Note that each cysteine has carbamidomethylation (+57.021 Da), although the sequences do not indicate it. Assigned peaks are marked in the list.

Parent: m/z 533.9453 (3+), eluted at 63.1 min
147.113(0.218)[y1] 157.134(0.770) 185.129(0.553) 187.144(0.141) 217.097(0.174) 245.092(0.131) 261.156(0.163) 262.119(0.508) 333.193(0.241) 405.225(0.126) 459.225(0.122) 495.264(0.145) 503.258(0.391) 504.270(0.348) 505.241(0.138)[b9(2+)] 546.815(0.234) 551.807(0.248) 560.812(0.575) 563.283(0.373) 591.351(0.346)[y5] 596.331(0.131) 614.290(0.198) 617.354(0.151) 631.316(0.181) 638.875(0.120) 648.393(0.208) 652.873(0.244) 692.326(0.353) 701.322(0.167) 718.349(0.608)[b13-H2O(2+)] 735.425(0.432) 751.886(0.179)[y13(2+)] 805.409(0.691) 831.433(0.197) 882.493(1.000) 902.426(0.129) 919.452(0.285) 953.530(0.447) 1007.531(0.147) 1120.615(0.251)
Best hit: PAEFHAQLDPSFIK
How sure: long shot, 25%

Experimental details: The specimen is from Cricetulus griseus. Recorded for this sample: strain: CHO-K1GS (non-antibody producing); material: cell pellet; medium: CD FortiCHO with 4 mM L-glutamine; treatment: cycloheximide before harvest; dose: 100 µg/ml for 5 min; time: 96 h (exponential phase). The protein sample was treated with trypsin for digestion. Instrument = Orbitrap Eclipse; fragmentation = HCD.